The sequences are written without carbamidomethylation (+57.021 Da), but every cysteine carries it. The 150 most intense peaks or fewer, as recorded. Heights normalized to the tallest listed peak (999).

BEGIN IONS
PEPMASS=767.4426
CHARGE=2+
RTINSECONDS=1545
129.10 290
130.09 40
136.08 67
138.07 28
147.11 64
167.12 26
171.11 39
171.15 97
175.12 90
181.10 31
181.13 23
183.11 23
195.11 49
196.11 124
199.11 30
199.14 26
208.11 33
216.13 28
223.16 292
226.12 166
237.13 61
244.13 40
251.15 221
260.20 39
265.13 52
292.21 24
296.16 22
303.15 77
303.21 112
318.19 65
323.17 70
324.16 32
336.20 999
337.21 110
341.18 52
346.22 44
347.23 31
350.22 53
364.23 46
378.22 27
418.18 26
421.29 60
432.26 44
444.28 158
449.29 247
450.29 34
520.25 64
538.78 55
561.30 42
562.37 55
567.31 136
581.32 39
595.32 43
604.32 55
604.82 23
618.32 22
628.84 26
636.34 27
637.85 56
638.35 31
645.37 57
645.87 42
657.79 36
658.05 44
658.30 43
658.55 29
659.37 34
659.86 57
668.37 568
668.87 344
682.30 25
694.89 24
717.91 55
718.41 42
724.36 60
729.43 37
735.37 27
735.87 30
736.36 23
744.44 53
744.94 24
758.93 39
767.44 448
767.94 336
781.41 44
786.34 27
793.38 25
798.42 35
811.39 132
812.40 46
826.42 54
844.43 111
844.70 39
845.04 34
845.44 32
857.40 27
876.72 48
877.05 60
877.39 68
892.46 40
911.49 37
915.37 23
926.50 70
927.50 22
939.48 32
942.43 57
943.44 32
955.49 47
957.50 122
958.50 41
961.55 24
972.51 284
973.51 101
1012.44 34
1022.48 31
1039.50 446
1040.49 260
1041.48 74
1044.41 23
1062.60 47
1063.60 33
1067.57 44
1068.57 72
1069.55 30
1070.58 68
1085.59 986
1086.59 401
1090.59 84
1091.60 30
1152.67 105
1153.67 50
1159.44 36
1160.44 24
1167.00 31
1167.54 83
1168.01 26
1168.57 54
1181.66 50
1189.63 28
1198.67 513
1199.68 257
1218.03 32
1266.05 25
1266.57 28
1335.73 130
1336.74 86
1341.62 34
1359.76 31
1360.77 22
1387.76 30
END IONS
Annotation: 147.11 y1 +K, 260.20 y2 +L, 444.28 y4 +PS, 729.43 y6 +RE, 972.51 y8 +QS[+27.9949], 1085.59 y9 +I, 1198.67 y10 +I, 1335.73 y11 +H, 668.37 y11²⁺, 717.91 y12²⁺ +V, 199.14 b2 +VV, 336.20 b3 +H, 449.29 b4 +I, 562.37 b5 +I, 961.55 b8 +QS[+27.9949]R, 1090.59 b9 +E, 637.85 b11²⁺ +PS, 1387.76 b12 +L, 129.10 y1-H2O, 130.09 y1-NH3, 955.49 y8-NH3, 1067.57 y9-H2O, 1068.57 y9-NH3, 1181.66 y10-NH3, 659.37 y11-H2O²⁺, 659.86 y11-NH3²⁺, 181.13 b2-H2O, 318.19 b3-H2O, 628.84 b11-H2O²⁺, 171.15 a2, 421.29 a4, 1062.60 a9, 758.93 p-NH3²⁺, 767.44 p²⁺, 223.16 internal HI-CO, 237.13 internal VH, 251.15 internal HI, 350.22 internal VHI, 364.23 internal HII, 337.21 b3+i, 450.29 b4+i, 638.35 b11²⁺+i, 668.87 y11²⁺+i, 718.41 y12²⁺+i, 767.94 p²⁺+i, 973.51 y8+i, 1086.59 y9+i, 1091.60 b9+i, 1199.68 y10+i, 1336.74 y11+i
Sequence: VVHIIQS[+27.9949]REPSLK
ID confidence: strong, 85%
Other contenders: nothing close
Modified residues: formylation on S7; Molecular formula: C68H116N20O20; Monoisotopic mass: 1532.8675 Da; Matched intensity: 61%; Backbone bonds with an ion: 10 of 12; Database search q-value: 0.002; Protein's organism: Homo sapiens; Observed mass: 1532.871 Da

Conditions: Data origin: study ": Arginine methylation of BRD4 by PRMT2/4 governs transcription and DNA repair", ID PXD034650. The sample material stems from Homo sapiens. The sample: strain: HEK293T; material: Myc-BRD4 immunoprecipitate gel band; genotype: overexpression of Myc-BRD4. Digestion protease: trypsin. The peptide ions were fragmented by HCD; the mass spectrometer was Orbitrap Fusion Lumos.